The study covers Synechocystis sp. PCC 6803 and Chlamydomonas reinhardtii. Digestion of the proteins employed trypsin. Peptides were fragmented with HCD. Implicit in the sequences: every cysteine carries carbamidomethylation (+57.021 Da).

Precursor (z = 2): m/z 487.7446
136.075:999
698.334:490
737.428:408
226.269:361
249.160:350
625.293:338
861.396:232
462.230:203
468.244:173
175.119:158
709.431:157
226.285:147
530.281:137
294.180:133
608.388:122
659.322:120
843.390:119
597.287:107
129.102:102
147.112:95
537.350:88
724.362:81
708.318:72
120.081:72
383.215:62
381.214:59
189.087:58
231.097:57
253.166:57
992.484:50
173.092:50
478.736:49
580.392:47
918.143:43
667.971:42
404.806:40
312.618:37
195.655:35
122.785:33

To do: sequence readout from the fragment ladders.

Precursor record: m/z 487.7446 | charge 2+ | neutral mass 973.475 Da.

y series from the C-terminal end, starting value H2O + H+ (19.018):
y1 147.112: +128.094 = K
y2 294.180: +147.068 = F
y3 381.214: +87.034 = S
y4 468.244: +87.030 = S
y5 597.287: +129.043 = E
y6 698.334: +101.047 = T
y7 861.396: +163.062 = Y
The last y ion falls 113.09 short of MH+, which corresponds to L/I

Peptide matched to the spectrum: LYTESSFK, computed mass 973.476 Da. The masses do not tell L from I, so that choice is not read from the ladders.

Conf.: almost certain, 99%
Ion assignments: 147.112 y1 | 294.180 y2 | 381.214 y3 | 468.244 y4 | 597.287 y5 | 698.334 y6 | 861.396 y7 | 129.102 y1-H2O | 843.390 y7-H2O | 249.160 a2 | 478.736 prec-H2O++ | 231.097 internal TE | 120.081 immonium F | 136.075 immonium Y